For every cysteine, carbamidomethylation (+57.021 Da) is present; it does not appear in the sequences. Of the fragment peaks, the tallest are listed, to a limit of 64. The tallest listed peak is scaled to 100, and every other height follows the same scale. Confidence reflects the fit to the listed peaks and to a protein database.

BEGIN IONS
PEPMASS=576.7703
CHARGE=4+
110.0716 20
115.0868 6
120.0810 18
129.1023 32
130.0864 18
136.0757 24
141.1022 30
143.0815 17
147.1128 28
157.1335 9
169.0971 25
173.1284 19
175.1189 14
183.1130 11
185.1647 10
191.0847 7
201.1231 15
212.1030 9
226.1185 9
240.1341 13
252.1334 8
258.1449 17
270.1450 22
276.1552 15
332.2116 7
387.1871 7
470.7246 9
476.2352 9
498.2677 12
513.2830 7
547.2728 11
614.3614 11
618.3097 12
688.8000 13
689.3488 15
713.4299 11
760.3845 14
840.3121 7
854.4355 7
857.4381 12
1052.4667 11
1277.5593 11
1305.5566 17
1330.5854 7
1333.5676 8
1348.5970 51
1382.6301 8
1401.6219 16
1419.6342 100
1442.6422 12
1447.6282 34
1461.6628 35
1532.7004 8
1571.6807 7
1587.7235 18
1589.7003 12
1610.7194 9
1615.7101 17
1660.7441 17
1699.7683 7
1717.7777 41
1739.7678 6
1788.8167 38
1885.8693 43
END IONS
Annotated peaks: -
Interpretation: unidentified
Measured neutral mass: 2303.052 Da

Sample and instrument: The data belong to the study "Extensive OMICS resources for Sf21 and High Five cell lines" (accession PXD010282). Species listed for the study: Spodoptera frugiperda and Trichoplusia ni. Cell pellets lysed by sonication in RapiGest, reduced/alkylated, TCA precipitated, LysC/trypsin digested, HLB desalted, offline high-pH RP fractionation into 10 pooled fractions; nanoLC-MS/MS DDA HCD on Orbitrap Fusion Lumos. Experimental condition: strain: Sf21; material: cells; extract: tryptic peptides, high pH reversed-phase prefractionated; method: MaxQuant Andromeda peak list, HCD FTMS. Digestion of the proteins employed trypsin. Note that fragments of known charge are reported as if singly charged.